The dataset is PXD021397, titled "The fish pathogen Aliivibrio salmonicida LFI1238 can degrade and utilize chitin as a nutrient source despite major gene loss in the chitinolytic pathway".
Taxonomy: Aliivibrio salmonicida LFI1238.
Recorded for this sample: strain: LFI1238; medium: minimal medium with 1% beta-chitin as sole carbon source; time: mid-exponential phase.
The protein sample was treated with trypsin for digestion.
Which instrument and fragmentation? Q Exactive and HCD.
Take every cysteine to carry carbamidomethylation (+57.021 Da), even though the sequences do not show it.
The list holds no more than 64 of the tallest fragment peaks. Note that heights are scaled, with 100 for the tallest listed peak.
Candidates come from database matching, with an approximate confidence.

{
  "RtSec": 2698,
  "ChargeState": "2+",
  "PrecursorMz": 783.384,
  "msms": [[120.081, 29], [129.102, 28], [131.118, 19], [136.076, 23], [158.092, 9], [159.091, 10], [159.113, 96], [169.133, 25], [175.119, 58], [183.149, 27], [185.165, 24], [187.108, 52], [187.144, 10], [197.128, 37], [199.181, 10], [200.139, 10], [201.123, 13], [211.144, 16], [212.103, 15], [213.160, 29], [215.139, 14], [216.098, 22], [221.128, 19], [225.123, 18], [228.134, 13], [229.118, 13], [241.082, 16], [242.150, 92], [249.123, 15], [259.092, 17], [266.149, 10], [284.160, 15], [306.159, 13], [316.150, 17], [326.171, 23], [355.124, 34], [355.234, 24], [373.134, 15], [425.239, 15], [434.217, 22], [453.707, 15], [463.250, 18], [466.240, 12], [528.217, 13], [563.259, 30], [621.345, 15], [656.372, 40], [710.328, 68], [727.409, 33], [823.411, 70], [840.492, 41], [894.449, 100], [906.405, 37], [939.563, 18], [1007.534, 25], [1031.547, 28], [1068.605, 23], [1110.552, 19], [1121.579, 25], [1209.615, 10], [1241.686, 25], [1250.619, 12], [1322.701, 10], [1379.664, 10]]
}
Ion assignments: {"y1 +R": 175.119, "y2 +M": 306.159, "y3 +Q": 434.217, "y4 +E": 563.259, "y5 +F": 710.328, "y6 +L": 823.411, "y7 +A": 894.449, "y8 +L": 1007.534, "y9 +N": 1121.579, "y10 +E": 1250.619, "y11 +E": 1379.664, "b2 +SV": 187.108, "b3 +E": 316.150, "y1-NH3": 158.092, "a2": 159.113, "int EEN-H2O": 355.124, "int EEN": 373.134, "imm(F)": 120.081}
Matches:
#1 SVEENLALFEQMR | very high, 99%
Modified residues: none | Theoretical neutral mass: 1564.7555 Da | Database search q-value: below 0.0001 | Protein's organism: Aliivibrio salmonicida | Residues the ladder does not order: S1-V2